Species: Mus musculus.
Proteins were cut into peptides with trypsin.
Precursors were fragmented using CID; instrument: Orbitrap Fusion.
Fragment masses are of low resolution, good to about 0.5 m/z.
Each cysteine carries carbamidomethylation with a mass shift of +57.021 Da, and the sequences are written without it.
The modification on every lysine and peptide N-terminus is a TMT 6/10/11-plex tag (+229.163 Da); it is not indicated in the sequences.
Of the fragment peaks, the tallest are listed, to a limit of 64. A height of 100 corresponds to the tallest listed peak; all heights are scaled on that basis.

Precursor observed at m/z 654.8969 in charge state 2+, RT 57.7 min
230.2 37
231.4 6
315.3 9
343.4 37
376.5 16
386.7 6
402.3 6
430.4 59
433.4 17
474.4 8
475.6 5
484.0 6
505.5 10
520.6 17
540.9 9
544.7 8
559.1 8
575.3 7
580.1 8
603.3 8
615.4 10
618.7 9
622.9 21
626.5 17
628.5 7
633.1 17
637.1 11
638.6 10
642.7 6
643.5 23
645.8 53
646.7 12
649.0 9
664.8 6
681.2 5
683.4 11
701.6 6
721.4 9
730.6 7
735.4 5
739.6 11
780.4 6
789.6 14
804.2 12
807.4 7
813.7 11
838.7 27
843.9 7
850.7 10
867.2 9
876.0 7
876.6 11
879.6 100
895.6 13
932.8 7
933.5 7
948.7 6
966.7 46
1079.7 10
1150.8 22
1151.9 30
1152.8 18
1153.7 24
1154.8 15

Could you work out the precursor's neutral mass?
With 1.00728 as the proton mass, (m/z − 1.00728) × 2 = 1307.779 Da.

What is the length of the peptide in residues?
Residue count: 8.

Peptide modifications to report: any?
No, nothing to report.

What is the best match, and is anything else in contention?
LSPVYSGK
Reliability: 0.98

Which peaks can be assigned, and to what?
376.5 y1, 433.4 y2, 520.6 y3, 683.4 y4, 879.6 y6, 966.7 y7, 484.0 y7^2+, 343.4 b1, 430.4 b2, 626.5 b4, 789.6 b5, 876.6 b6, 948.7 y7-H2O, 315.3 a1, 402.3 a2, 645.8 precursor-H2O^2+

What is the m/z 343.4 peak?
What appears at m/z 343.4 is b1, namely the first residue (L), charge 1+.

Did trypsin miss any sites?
None present.